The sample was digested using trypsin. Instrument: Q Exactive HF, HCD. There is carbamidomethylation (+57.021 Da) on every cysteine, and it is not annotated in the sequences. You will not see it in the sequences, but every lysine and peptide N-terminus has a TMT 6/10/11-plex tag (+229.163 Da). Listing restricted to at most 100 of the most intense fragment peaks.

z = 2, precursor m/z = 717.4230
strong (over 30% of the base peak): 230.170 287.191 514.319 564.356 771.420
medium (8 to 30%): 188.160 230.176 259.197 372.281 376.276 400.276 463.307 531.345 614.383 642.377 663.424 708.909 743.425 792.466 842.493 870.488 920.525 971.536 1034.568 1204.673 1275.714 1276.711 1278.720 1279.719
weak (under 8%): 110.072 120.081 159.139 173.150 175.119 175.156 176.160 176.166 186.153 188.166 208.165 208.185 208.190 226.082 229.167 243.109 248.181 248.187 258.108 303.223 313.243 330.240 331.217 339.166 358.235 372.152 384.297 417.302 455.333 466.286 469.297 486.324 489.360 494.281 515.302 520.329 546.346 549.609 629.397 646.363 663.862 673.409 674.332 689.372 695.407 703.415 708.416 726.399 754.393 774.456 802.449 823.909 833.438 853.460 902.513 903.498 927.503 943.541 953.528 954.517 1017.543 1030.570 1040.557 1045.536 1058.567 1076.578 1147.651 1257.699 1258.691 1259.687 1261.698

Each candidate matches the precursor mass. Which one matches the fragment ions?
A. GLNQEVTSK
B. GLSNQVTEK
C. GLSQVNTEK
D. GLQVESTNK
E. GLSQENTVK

Candidate A, GLNQEVTSK. The b and y ions that match come to 16 for A, 6 for B, 6 for C, 6 for D and 6 for E.

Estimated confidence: confident
What each peak is: y1+ +K (376.276), y2+ +S (463.307), y3+ +T (564.356), y4+ +V (663.424), y5+ +E (792.466), y6+ +Q (920.525), y7+ +N (1034.568), y8+ +L (1147.651), b1+ +G (287.191), b2+ +L (400.276), b3+ +N (514.319), b4+ +Q (642.377), b5+ +E (771.420), b6+ +V (870.488), b7+ +T (971.536), b8+ +S (1058.567), y3-H2O+ (546.346), y5-H2O+ (774.456), y6-H2O+ (902.513), y6-NH3+ (903.498), y7-NH3+ (1017.543), b5-NH3+ (754.393), b6-NH3+ (853.460), b7-H2O+ (953.528), b7-NH3+ (954.517), b8-H2O+ (1040.557), a1+ (259.197), a2+ (372.281), a3+ (486.324), a4+ (614.383), a5+ (743.425), a6+ (842.493), a7+ (943.541), a8+ (1030.570), prec-H2O++ (708.416), prec-NH3++ (708.909), int NQ (243.109), int QE (258.108), int NQE (372.152), cleaved tag (230.170)